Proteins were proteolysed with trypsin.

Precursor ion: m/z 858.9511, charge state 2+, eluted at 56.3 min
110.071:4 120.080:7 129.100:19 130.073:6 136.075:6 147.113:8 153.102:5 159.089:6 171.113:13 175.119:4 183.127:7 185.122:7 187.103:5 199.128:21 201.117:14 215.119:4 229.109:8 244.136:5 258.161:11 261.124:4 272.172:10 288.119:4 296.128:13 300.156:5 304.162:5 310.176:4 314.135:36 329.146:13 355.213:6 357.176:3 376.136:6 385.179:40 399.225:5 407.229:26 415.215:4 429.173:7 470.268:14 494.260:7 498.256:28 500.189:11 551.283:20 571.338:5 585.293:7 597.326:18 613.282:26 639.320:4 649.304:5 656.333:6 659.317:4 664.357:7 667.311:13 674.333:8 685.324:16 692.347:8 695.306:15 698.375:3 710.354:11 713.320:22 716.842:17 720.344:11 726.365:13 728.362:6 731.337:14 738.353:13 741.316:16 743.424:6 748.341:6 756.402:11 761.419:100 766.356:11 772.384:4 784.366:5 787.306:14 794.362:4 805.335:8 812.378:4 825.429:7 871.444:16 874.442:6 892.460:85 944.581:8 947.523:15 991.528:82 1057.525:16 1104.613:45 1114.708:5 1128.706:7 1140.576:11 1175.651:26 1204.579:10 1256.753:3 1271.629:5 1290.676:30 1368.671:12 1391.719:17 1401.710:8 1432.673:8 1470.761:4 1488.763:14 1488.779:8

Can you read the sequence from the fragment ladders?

The precursor has m/z 858.9511 and charge 2+, which gives a neutral mass of 1715.888 Da.

y series (read from the C-terminus; start 19.018, water plus a proton):
y1 147.113: +128.095 = K
y2 310.176: +163.063 = Y
y3 407.229: +97.053 = P
y4 494.260: +87.031 = S
y5 551.283: +57.023 = G
y7 761.419: +210.136 = a mass that would fit L/I + P
y8 892.460: +131.041 = M
y9 991.528: +99.068 = V
y10 1104.613: +113.085 = L/I
y11 1175.651: +71.038 = A
y12 1290.676: +115.025 = D
y13 1391.719: +101.043 = T
y14 1488.779: +97.060 = P
The last y ion falls 228.12 short of MH+, which corresponds to a mass that would fit D + L/I, or E + V

The b series goes from the N-terminus, and its starting value is a proton (1.007):
b(n) 613.282: +612.275 = an open gap
b(n) 726.365: +113.083 = L/I
b(n) 825.429: +99.064 = V

So far the sequence reads (228.12 Da)PTDALVM(210.136 Da)GSPYK, with masses in place of the unread parts. Any L could be I.

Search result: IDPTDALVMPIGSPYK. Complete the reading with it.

ID weighs 228.111, for the gap of 228.12.
PI weighs 210.137, for the gap of 210.136.
The peptide's calculated mass is 1715.880 Da.

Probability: 99%
What each peak is:
761.419 → y7
892.460 → y8
991.528 → y9
1104.613 → y10
314.135 → int. DPT
1290.676 → y12
498.256 → int. PTDAL
613.282 → b6
1175.651 → y11
407.229 → y3
551.283 → y5
597.326 → int. PTDALV
1391.719 → y13
726.365 → b7
147.113 → y1
1488.779 → y14
825.429 → b8
494.260 → y4
874.442 → y8-H2O
136.075 → Imm-Y
399.225 → int. DALV
300.156 → int. DAL
1470.761 → y14-H2O
310.176 → y2
288.119 → int. TDA
698.375 → a7